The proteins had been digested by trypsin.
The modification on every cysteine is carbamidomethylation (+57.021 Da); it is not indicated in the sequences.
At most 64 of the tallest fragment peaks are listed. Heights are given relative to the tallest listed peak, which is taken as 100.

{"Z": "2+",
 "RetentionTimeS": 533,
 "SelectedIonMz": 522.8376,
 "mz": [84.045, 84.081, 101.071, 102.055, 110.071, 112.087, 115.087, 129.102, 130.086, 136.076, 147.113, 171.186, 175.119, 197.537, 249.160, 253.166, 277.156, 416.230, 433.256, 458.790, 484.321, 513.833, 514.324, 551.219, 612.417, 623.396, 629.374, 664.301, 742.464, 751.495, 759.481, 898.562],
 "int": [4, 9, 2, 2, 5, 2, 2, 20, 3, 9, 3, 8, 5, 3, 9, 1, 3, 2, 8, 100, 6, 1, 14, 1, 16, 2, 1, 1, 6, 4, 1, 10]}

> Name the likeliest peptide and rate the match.
1. YLRPVLRK, probability 99%

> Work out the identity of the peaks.
imm K-17: 84.08
imm R-17: 112.09
y1-18: 129.10
y1-17: 130.09
imm Y: 136.08
y1: 147.11
a2: 249.16
b2: 277.16
b3-17: 416.23
b3: 433.26
p-18(2+): 513.83
p-17(2+): 514.32
y5: 612.42
b5: 629.37
b6: 742.46
y6-17: 751.50
b7: 898.56